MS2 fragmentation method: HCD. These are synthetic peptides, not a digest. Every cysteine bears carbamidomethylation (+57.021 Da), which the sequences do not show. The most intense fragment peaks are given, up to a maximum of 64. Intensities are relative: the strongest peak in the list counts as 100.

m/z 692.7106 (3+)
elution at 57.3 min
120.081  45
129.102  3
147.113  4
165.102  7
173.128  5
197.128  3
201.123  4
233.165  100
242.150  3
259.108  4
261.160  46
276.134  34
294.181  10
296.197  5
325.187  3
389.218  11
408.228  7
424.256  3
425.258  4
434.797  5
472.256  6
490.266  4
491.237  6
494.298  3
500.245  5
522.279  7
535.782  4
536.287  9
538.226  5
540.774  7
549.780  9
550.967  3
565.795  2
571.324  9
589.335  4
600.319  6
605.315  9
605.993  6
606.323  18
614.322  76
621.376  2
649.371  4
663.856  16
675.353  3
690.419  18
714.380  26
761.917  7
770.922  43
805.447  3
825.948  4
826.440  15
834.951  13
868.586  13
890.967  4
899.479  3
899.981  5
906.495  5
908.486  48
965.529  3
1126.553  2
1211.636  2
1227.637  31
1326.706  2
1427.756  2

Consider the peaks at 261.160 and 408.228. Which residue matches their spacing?
Gap: 147.068 | Match: phenylalanine (F) | Residue mass: 147.068

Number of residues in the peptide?
It contains 18 residues.

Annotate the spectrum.
147.113,y1
294.181,y2
494.298,y4
690.419,y6
805.447,y7
906.495,y8
522.279,y9²⁺
565.795,y10²⁺
1227.637,y11
614.322,y11²⁺
1326.706,y12
663.856,y12²⁺
1427.756,y13
714.380,y13²⁺
770.922,y14²⁺
834.951,y15²⁺
908.486,y16²⁺
605.993,y16³⁺
261.160,b2
408.228,b3
536.287,b4
649.371,b5
129.102,y1-H2O
605.315,y11-H2O²⁺
761.917,y14-H2O²⁺
825.948,y15-H2O²⁺
899.479,y16-H2O²⁺
899.981,y16-NH3²⁺
233.165,a2
621.376,a5
173.128,internal-TV-CO
197.128,internal-VP
201.123,internal-TV
242.150,internal-QL
276.134,internal-FQ
389.218,internal-IFQ
490.266,internal-FQLT
538.226,internal-PSHTD
120.081,F immonium

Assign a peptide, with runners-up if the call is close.
FIFQLTVPSHTDPVSIFK
Posterior probability: 99%